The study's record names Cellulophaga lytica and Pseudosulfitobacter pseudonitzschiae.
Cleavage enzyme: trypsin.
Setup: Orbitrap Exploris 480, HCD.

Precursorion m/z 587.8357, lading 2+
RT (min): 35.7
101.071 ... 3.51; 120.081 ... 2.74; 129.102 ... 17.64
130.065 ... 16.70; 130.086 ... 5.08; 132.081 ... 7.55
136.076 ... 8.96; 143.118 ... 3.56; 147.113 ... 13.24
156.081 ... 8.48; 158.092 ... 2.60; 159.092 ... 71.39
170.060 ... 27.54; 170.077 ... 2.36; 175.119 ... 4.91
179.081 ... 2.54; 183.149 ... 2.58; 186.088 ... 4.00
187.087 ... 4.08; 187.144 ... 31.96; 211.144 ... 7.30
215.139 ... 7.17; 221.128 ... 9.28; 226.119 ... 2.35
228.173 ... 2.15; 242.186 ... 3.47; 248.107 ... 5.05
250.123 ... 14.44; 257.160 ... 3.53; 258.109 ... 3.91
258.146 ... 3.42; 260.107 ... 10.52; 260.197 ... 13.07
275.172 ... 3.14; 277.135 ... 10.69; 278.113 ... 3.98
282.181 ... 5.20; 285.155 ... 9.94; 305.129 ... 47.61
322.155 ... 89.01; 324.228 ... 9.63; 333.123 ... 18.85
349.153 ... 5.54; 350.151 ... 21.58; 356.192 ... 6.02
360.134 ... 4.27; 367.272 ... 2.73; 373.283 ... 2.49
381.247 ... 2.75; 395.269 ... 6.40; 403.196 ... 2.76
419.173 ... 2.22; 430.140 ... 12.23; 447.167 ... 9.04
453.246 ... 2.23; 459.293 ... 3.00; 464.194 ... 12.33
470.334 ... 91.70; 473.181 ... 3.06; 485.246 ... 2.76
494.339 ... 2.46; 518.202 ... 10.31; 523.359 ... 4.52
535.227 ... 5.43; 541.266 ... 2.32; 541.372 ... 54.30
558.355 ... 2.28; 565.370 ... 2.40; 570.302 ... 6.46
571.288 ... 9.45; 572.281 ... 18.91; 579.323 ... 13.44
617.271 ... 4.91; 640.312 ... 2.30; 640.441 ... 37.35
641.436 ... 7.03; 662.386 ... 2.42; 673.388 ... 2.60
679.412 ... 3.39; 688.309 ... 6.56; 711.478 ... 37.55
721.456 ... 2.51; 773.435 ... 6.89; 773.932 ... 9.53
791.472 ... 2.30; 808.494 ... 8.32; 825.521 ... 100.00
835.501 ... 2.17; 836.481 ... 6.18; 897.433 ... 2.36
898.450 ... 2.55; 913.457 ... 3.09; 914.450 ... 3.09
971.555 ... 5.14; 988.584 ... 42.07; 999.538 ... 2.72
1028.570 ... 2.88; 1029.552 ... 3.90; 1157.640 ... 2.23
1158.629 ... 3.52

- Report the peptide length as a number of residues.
  10 residues long.

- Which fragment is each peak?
  147.113,y1 +K
260.197,y2 +L
373.283,y3 +L
470.334,y4 +P
541.372,y5 +A
640.441,y6 +V
711.478,y7 +A
825.521,y8 +N
988.584,y9 +Y
350.151,b2 +WY
464.194,b3 +N
535.227,b4 +A
129.102,y1-18
130.086,y1-17
242.186,y2-18
808.494,y8-17
971.555,y9-17
447.167,b3-17
518.202,b4-17
617.271,b5-17
688.309,b6-17
898.450,b8-17
322.155,a2
579.323,prec-17^2+
158.092,int(NA-28)
183.149,int(PL-28)
186.088,int(NA)
211.144,int(PL)
278.113,int(YN)
282.181,int(APL)
285.155,int(NAV)
324.228,int(PLL)
349.153,int(YNA)
356.192,int(NAVA)
381.247,int(VAPL)
395.269,int(APLL)
136.076,imm(Y)
159.092,imm(W)

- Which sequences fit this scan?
  1. WYNAVAPLLK [99%]

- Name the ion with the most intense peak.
  The ion at m/z 825.521 is y8, corresponding to the last 8 residues (NAVAPLLK), charge 1+.

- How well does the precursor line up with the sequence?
  That is an error of +1.9 ppm, since the calculated m/z is 587.8346.